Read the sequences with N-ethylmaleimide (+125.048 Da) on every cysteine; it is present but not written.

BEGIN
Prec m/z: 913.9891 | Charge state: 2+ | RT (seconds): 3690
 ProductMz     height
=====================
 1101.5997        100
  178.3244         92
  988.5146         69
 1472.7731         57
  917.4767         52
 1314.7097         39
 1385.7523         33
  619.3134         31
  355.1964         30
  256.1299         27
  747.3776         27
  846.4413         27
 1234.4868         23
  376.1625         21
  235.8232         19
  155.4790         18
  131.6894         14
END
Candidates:
1) PSAVSANVLAAVQQSGATR (99%)
Molecular formula: C76H131N25O27; Monoisotopic mass: 1825.9646 Da; Share of listed intensity explained: 72%; Bonds covered: 10 of 18; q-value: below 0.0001; Precursor neutral mass: 1825.964 Da
Fragment ions:
b3: 256.1299
b4: 355.1964
y6: 619.3134
y7: 747.3776
y8: 846.4413
y9: 917.4767
y10: 988.5146
y11: 1101.5997
y13: 1314.7097
y14: 1385.7523
y15: 1472.7731

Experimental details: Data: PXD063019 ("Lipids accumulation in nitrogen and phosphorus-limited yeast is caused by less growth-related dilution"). The study covers Yarrowia lipolytica and Rhodotorula toruloides. Proteolysis: trypsin. For these spectra the fragmentation method was HCD.